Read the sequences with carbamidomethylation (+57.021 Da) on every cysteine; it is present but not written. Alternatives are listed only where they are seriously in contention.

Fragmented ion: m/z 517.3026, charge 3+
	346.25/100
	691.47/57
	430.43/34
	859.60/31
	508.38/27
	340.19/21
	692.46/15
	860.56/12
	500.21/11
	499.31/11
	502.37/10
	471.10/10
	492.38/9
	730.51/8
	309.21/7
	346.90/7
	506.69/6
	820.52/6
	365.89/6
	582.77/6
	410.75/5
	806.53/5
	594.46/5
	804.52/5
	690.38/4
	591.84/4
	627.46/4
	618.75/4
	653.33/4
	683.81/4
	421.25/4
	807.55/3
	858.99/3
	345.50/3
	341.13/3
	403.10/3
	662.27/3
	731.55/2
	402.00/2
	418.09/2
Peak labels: 594.46 [y5], 691.47 [y6], 346.25 [y6^2+], 820.52 [y7], 410.75 [y7^2+], 730.51 [b7], 365.89 [b7^2+], 859.60 [b8], 430.43 [b8^2+], 502.37 [b5-H2O], 492.38 [a5], 692.46 [y6 iso1], 731.55 [b7 iso1], 860.56 [b8 iso1]
Ranked matches:
#1 HLGLVPLEPGGWLR(+6.02) | highly likely, 90%
PTMs: a heavy SILAC label on R14 | Elemental formula: C67[13C]6H114N20O17 | Calculated monoisotopic mass: 1548.8872 Da | Error: -0.8 ppm | Intensity explained: 65% | Bonds covered: 3 of 13 | Source protein: Insulin receptor substrate 4 (IRS4, O14654) | Protein positions: 360-373 | Taxon: Homo sapiens | Measured neutral mass: 1548.886 Da | Residues the ladder does not order: H1-L7, G10-R14

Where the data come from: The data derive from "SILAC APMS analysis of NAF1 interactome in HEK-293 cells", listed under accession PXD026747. The specimen is from Homo sapiens. Conditions of this sample: strain: Flp-In T-REx 293; material: cells; time: 3 h induction. Cleaved with trypsin. Instrument | LTQ Orbitrap Elite. MS2 resolution: low (0.5 m/z tolerance).